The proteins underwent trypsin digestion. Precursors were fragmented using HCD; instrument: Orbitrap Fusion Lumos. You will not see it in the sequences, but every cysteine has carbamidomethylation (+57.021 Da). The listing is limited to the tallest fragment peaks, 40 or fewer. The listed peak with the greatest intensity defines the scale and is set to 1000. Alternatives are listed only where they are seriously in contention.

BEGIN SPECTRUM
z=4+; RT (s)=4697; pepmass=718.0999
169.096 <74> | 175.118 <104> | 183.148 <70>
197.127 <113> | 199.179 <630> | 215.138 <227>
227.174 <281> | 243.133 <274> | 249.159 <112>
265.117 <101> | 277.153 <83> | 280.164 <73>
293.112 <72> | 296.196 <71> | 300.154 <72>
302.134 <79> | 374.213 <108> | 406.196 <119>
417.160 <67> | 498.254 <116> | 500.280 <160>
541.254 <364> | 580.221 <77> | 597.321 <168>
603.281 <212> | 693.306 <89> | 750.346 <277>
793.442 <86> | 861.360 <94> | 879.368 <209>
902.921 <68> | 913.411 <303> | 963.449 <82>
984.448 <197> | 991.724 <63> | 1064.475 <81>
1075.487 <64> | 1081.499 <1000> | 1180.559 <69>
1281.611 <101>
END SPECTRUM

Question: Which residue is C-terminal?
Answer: Arginine, written R.

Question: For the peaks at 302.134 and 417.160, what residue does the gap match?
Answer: Peak-to-peak difference 115.026; matches aspartate (D), residue mass 115.027.

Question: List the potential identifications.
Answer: TAEDYLGEPVTEAVITVPAYFNDAQR - very strong

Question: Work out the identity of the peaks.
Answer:
y9 1081.499
y9++ 541.254
y7 913.411
y6 750.346
internal-IT 215.138
y5 603.281
b8 879.368
y8 984.448
internal-PVTEAV 597.321
internal-PVTEA 498.254
internal-PV 197.127
internal-YL-CO 249.159
y3 374.213
y1 175.118
y11 1281.611
b8-H2O 861.360
b6 693.306
internal-YL 277.153
y9-NH3 1064.475
b3 302.134
b5 580.221
internal-PA 169.096
internal-LGE 300.154
y10 1180.559
b4 417.160
b10 1075.487

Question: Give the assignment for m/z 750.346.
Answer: At m/z 750.346 the ion is y6, which denotes the last 6 residues (FNDAQR), charge 1+.